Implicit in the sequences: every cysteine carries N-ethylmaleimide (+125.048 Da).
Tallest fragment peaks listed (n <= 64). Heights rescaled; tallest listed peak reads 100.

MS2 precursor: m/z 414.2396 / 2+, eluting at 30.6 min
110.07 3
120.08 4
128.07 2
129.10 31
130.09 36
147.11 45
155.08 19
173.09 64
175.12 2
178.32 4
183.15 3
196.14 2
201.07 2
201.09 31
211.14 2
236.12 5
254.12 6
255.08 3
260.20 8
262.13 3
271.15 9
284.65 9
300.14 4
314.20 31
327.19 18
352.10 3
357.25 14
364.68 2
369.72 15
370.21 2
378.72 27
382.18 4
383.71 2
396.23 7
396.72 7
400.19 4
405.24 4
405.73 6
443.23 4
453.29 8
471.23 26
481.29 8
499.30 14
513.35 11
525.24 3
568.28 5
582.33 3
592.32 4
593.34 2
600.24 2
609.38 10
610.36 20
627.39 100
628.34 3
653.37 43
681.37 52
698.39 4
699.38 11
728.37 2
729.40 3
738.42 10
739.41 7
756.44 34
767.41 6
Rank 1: AENRPLK
Probability correct: 99%
Molecular formula: C35H62N12O11
Calculated mass: 826.4661 Da
Mass error: -1.8 ppm
Matched intensity: 80%
Observed mass: 826.465 Da
Cleavage: one end was not made by the enzyme
Order taken from the database: none
Fragment ions:
110.07 3 ?
120.08 4 ?
128.07 2 ?
129.10 31 y(1)-H2O
130.09 36 y(1)-NH3
147.11 45 y(1)
155.08 19 ?
173.09 64 a(2)
175.12 2 ?
178.32 4 ?
183.15 3 internal PL-CO
196.14 2 ?
201.07 2 ?
201.09 31 b(2)
211.14 2 internal PL
236.12 5 b(4)++
254.12 6 ?
255.08 3 ?
260.20 8 y(2)
262.13 3 ?
271.15 9 internal NR
284.65 9 b(5)++
300.14 4 ?
314.20 31 y(5)++
327.19 18 ?
352.10 3 ?
357.25 14 y(3)
364.68 2 ?
369.72 15 y(6)-H2O++
370.21 2 y(6)-NH3++
378.72 27 y(6)++
382.18 4 internal ENR-H2O
383.71 2 ?
396.23 7 ?
396.72 7 ?
400.19 4 internal ENR
405.24 4 p-H2O++
405.73 6 p-NH3++
443.23 4 a(4)
453.29 8 ?
471.23 26 b(4)
481.29 8 internal NRPL
499.30 14 ?
513.35 11 y(4)
525.24 3 ?
568.28 5 b(5)
582.33 3 ?
592.32 4 ?
593.34 2 ?
600.24 2 ?
609.38 10 ?
610.36 20 y(5)-NH3
627.39 100 y(5)
628.34 3 ?
653.37 43 a(6)
681.37 52 b(6)
698.39 4 ?
699.38 11 ?
728.37 2 ?
729.40 3 ?
738.42 10 y(6)-H2O
739.41 7 y(6)-NH3
756.44 34 y(6)
767.41 6 ?

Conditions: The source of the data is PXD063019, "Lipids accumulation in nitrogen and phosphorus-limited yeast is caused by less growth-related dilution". Species listed for the study: Yarrowia lipolytica and Rhodotorula toruloides. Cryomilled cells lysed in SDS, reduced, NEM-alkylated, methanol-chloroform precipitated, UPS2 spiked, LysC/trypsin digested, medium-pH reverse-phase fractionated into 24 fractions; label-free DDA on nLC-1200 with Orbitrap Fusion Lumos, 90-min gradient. Cleaved with trypsin. Fragmented by HCD.